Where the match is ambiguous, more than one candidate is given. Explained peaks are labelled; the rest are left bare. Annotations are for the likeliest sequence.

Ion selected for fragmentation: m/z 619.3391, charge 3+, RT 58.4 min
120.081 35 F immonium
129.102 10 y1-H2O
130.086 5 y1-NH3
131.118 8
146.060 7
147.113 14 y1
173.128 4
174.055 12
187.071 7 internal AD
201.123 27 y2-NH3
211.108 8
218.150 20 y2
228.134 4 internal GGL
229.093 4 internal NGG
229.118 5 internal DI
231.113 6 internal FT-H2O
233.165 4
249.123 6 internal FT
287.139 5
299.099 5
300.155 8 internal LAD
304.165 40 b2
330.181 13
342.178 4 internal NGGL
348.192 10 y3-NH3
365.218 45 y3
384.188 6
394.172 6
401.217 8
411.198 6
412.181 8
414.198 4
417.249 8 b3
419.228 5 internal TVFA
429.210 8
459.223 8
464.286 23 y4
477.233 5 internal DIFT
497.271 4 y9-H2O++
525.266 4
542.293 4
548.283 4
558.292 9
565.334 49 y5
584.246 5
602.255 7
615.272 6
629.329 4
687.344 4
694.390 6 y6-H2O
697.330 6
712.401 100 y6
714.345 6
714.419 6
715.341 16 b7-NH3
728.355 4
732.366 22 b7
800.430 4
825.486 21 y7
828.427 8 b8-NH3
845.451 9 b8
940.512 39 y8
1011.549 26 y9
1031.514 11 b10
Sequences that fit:
1. LW[Trp->Kynurenin]ISNGGLADIFTVFAK	85%
Modified residues: oxidation to kynurenine on W2; Calculated mass: 1854.9880 Da; Precursor mass error: +4.0 ppm; Explained intensity: 76%; Protein's organism: Homo sapiens; Precursor neutral mass: 1854.995 Da; Residues whose order the peaks leave open: L1-W2, S4-G7

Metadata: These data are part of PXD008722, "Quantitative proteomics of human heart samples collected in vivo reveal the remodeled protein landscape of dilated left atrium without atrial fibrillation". Sample source (organism): Homo sapiens. Sample conditions: material: right atrium biopsy; clinical group: mitral valve regurgitation; fraction: 7. Proteolysis was carried out with trypsin. Peptides were fragmented with HCD and the spectra were recorded on Q Exactive.